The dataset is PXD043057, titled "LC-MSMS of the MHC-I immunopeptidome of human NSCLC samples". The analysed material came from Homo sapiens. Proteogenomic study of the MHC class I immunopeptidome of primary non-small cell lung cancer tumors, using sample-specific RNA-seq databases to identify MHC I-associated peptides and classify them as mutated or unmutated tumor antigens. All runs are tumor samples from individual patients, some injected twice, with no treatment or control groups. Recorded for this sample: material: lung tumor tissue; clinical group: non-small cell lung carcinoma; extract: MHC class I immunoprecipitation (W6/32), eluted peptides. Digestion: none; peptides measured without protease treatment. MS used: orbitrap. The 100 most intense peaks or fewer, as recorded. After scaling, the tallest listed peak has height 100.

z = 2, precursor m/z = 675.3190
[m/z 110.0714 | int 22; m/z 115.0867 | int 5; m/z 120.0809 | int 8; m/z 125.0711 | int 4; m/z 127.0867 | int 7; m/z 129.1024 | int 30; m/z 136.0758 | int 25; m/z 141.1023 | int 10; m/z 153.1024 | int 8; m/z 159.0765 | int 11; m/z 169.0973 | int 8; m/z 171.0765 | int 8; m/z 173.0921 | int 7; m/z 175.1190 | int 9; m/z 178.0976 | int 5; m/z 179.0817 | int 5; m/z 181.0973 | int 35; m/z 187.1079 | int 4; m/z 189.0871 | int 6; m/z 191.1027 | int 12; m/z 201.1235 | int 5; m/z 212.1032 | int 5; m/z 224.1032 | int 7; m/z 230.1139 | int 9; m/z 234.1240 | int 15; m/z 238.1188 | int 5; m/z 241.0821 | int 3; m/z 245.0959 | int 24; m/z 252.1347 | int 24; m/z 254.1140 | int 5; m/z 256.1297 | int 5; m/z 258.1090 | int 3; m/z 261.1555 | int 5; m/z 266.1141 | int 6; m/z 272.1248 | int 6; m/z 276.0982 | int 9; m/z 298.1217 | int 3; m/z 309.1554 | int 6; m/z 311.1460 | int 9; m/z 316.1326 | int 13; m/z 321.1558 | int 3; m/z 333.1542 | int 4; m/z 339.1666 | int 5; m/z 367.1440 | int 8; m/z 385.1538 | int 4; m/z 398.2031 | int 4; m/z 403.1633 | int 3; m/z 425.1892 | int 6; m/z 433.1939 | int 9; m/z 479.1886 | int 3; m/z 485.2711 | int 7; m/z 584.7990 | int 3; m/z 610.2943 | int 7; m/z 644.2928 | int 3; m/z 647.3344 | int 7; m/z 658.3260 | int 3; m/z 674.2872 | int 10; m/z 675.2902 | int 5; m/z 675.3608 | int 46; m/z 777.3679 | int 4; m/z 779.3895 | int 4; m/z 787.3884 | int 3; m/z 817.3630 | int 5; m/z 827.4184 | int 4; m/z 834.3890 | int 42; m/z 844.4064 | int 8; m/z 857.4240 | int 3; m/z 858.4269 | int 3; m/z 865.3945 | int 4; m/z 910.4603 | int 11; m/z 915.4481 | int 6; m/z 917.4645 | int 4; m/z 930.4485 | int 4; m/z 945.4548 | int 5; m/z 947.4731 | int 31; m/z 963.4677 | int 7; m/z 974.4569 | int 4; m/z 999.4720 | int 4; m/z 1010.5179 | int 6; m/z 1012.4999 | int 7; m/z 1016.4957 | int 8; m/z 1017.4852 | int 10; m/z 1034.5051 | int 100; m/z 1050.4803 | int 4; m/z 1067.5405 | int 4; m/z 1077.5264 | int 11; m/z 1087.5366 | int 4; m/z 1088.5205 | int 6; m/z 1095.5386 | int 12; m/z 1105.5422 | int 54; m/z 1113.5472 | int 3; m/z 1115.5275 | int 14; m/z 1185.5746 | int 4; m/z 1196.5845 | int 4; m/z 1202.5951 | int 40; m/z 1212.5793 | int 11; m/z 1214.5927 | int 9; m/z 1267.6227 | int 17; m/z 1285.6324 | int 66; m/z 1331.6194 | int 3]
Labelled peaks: 191.10 y2 | 777.37 y7 | 834.39 y8 | 947.47 y9 | 1034.51 y10 | 1105.54 y11 | 1202.60 y12 | 245.10 b2 | 316.13 b3 | 403.16 b4 | 974.46 b9 | 173.09 y2-H2O | 230.11 y3-H2O | 817.36 y8-NH3 | 930.45 y9-NH3 | 1016.50 y10-H2O | 1017.49 y10-NH3 | 1087.54 y11-H2O | 1088.52 y11-NH3 | 1185.57 y12-NH3 | 181.10 b2-CH4SO | 252.13 b3-CH4SO | 298.12 b3-H2O | 339.17 b4-CH4SO | 385.15 b4-H2O | 910.46 b9-CH4SO | 1095.54 b11-CH4SO | 1196.58 b12-CH4SO | 238.12 internal PAS-H2O | 256.13 internal PAS
Proposed sequence: M[+15.9949]PASLGRMNQGTA (99%)
Modified residues: oxidation on M1; Formula: C53H92N18O19S2; Calculated mass: 1348.6228 Da; Error: +0.5 ppm; Explained intensity: 45%; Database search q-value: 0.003; Observed mass: 1348.623 Da; Order not shown by the fragments: R7-N9, Q10-G11, T12-A13